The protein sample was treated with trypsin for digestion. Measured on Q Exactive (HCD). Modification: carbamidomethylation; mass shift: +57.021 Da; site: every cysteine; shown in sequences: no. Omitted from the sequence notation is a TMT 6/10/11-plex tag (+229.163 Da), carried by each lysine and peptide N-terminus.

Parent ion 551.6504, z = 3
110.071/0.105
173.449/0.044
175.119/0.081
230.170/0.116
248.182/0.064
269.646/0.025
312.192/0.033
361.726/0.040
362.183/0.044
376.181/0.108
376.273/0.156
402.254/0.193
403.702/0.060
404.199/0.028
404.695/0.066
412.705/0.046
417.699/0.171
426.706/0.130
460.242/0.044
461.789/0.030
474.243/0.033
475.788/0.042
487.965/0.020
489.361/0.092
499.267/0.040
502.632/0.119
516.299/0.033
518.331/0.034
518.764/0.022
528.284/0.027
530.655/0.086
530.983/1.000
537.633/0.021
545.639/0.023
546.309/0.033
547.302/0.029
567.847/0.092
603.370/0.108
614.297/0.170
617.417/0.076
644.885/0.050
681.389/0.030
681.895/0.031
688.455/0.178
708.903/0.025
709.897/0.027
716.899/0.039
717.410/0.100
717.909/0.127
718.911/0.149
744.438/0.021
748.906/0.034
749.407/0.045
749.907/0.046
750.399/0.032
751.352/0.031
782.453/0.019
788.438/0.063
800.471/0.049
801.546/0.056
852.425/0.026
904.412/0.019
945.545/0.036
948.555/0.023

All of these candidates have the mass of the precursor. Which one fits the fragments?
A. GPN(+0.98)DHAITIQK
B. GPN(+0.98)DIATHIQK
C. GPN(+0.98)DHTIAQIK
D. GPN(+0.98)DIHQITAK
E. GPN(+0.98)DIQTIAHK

C, which is GPN(+0.98)DHTIAQIK. Compare the matched b and y ions: 7 for A, 5 for B, 11 for C, 3 for D and 3 for E.

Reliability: probable
Annotated peaks: 376.273: y1, 489.361: y2, 617.417: y3, 688.455: y4, 801.546: y5, 499.267: b3, 614.297: b4, 751.352: b5, 376.181: b5++, 426.706: b6++, 518.764: b8++, 417.699: b6-H2O++, 474.243: b7-H2O++, 545.639: precursor-H2O+++, 110.071: imm H, 230.170: cleaved tag